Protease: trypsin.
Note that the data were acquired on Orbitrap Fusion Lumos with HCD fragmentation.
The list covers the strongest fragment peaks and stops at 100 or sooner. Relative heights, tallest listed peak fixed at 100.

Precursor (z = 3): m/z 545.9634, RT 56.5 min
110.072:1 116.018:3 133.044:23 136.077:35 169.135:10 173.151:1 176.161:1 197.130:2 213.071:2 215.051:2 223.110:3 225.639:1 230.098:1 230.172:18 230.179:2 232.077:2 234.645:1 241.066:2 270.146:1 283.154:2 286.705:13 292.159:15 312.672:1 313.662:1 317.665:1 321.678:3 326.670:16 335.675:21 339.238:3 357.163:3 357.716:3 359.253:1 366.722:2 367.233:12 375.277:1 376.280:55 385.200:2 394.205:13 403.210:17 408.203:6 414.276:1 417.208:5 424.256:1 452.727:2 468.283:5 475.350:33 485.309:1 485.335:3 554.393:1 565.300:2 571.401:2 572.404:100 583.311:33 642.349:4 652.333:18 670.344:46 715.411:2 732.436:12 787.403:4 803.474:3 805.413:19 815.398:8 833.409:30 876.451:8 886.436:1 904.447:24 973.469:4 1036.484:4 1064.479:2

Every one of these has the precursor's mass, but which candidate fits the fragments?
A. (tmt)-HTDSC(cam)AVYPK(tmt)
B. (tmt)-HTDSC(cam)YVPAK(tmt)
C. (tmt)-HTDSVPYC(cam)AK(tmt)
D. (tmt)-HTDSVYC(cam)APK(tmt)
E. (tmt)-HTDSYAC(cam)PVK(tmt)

Answer E: (tmt)-HTDSYAC(cam)PVK(tmt). Matched b and y ions by option: 8 for A, 8 for B, 9 for C, 9 for D and 19 for E.

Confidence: 99%
Labelled peaks:
m/z 376.280: y1+
m/z 475.350: y2+
m/z 572.404: y3+
m/z 286.705: y3++
m/z 732.436: y4+
m/z 366.722: y4++
m/z 803.474: y5+
m/z 367.233: b1+
m/z 468.283: b2+
m/z 234.645: b2++
m/z 583.311: b3+
m/z 292.159: b3++
m/z 670.344: b4+
m/z 335.675: b4++
m/z 833.409: b5+
m/z 417.208: b5++
m/z 904.447: b6+
m/z 452.727: b6++
m/z 1064.479: b7+
m/z 359.253: y1-NH3+
m/z 554.393: y3-H2O+
m/z 715.411: y4-NH3+
m/z 225.639: b2-H2O++
m/z 565.300: b3-H2O+
m/z 283.154: b3-H2O++
m/z 652.333: b4-H2O+
m/z 326.670: b4-H2O++
m/z 815.398: b5-H2O+
m/z 408.203: b5-H2O++
m/z 886.436: b6-H2O+
m/z 339.238: a1+
m/z 642.349: a4+
m/z 805.413: a5+
m/z 876.451: a6+
m/z 1036.484: a7+
m/z 169.135: int PV-CO
m/z 197.130: int PV
m/z 232.077: int AC(cam)
m/z 357.163: int C(cam)PV
m/z 110.072: imm(H)
m/z 133.044: imm(C(cam))
m/z 136.077: imm(Y)
m/z 230.172: intact tag